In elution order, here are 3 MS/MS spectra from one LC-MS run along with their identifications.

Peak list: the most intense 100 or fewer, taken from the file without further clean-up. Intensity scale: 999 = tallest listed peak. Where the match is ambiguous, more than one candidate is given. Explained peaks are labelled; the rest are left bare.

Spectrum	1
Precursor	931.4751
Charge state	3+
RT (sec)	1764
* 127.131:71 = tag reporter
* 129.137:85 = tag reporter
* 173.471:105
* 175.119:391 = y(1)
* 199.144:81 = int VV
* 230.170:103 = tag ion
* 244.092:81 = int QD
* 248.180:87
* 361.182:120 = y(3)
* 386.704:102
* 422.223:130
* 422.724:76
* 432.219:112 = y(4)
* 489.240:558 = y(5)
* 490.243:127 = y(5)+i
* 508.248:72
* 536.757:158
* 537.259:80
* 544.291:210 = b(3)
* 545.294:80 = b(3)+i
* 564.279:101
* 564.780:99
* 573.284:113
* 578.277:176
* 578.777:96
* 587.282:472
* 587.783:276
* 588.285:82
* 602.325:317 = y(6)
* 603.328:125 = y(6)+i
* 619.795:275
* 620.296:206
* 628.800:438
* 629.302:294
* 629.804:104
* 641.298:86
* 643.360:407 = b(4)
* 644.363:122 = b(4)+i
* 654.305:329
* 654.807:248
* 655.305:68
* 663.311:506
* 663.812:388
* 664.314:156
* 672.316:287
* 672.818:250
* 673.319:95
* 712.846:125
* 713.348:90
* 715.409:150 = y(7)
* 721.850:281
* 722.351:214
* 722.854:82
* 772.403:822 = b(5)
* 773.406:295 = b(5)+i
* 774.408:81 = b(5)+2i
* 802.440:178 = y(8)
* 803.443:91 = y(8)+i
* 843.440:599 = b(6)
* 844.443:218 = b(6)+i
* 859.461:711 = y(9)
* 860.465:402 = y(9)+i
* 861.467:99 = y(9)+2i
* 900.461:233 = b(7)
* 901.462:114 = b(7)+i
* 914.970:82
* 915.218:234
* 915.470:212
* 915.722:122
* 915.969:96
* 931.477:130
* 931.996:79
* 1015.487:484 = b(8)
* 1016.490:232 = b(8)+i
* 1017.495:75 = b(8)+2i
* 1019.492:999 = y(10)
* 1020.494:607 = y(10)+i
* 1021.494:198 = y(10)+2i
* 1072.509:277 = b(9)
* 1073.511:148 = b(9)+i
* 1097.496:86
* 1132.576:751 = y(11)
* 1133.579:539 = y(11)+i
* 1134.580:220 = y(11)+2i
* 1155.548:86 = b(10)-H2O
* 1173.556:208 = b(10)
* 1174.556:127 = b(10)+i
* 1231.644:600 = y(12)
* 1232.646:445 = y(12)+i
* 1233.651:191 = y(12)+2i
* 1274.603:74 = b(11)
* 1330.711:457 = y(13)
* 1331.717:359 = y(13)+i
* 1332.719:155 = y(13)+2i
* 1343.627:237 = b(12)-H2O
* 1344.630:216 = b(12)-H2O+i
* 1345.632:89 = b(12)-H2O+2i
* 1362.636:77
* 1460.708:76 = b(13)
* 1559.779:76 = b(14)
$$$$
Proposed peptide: [TMT6plex]-AQDVEAGDGTTSVVVIC[Carbamidomethyl]GSLLGAADR isolated at M+2 (prob. 99%)
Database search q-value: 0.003; Order not fixed by the main ion series: A1-D3, S12-V13, A24-D25

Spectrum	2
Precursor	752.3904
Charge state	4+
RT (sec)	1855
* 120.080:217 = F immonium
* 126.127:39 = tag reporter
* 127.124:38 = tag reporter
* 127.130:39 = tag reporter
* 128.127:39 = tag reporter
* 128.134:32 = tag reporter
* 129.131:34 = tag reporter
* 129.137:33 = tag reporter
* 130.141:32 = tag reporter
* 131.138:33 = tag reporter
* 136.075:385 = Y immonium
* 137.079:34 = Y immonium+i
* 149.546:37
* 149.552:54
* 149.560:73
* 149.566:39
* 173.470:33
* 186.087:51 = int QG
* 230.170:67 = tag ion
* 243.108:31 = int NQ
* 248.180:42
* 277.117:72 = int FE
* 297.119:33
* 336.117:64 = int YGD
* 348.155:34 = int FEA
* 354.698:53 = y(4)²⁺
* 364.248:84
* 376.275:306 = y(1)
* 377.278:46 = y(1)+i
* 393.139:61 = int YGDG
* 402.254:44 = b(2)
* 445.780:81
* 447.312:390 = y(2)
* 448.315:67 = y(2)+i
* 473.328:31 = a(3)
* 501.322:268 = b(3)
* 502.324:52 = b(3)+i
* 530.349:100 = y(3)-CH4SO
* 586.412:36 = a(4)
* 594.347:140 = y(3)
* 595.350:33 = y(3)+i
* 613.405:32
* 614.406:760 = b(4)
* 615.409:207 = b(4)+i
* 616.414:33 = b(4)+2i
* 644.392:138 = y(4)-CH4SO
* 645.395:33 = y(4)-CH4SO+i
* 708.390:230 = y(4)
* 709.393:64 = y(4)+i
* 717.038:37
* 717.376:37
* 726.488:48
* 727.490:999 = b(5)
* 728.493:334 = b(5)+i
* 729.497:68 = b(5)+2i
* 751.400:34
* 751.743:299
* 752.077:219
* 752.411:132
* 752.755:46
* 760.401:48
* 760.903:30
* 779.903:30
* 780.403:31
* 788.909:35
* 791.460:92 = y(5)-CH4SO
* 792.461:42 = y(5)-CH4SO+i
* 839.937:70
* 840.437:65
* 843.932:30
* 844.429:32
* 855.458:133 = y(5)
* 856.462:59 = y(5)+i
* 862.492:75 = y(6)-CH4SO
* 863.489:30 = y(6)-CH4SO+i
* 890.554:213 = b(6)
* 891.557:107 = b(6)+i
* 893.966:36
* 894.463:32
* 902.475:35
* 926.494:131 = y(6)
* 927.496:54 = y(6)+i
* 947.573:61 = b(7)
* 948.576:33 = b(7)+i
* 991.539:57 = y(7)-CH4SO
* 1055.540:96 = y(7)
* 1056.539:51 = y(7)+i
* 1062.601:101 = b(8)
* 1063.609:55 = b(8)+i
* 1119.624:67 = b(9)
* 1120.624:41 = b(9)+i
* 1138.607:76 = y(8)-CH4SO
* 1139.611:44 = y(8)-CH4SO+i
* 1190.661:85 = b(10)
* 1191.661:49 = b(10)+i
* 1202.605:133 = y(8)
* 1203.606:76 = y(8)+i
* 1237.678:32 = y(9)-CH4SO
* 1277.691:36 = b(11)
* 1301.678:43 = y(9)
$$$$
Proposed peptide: [TMT6plex]-ATVILYGDGASNQGQVFEAFNM[Oxidation]AK[TMT6plex] isolated at M+1 (prob. 99%)
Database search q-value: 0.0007; Order not fixed by the main ion series: A1-T2, N12-Q15

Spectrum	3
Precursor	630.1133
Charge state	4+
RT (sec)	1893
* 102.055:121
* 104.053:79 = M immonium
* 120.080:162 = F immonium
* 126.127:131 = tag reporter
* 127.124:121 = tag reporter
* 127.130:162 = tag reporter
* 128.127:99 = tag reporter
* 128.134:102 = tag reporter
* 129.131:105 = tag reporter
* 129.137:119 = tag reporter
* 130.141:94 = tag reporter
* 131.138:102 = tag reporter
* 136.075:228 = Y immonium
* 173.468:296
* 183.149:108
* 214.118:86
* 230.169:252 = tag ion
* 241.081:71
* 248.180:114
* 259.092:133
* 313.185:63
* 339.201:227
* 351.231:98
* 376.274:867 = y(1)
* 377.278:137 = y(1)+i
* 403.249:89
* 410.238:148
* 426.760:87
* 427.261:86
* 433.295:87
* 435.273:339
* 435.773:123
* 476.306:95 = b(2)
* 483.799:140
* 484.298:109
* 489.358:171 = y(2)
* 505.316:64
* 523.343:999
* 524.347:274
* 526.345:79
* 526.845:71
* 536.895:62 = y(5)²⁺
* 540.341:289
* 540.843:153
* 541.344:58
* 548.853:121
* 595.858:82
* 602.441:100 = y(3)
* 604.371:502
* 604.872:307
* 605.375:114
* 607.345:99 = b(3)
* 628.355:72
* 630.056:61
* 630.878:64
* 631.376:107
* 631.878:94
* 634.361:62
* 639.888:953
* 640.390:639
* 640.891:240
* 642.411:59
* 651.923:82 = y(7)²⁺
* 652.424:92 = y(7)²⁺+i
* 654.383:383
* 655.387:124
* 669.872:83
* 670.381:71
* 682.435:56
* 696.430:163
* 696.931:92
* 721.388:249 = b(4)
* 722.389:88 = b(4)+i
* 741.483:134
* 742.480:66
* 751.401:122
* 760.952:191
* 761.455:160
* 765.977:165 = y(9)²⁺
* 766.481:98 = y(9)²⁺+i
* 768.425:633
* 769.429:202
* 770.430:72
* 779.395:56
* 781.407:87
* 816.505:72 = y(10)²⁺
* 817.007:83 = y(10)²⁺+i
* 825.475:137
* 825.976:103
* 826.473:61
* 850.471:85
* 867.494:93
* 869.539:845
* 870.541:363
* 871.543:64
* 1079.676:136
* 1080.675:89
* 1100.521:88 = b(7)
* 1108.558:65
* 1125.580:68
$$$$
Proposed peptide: [TMT6plex]-FVMNYTDIDDK[TMT6plex]IIIK[TMT6plex] isolated at M+2 (prob. 90%)
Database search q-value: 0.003; Order not fixed by the main ion series: F1-V2, K11-I12

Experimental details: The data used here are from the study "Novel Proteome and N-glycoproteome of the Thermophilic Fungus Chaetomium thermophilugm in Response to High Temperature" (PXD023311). Material from Thermochaetoides thermophila was analysed. The study asks how the thermophilic fungus Chaetomium thermophilum adapts to high temperature. Mycelia grown for 3 days at the minimum, optimum and maximum growth temperatures (30, 50 and 55 °C) were compared by TMT-labelled quantitative proteomics and HILIC-enriched N-glycoproteomics. Sample conditions: strain: CGMCC 3.17990; material: mycelium; medium: CCM medium; time: 3 days growth; temperature: 30, 50 and 55 °C mixed in one TMT set; fraction: 11. Enzyme: trypsin. Run on Q Exactive Plus, fragmented with HCD.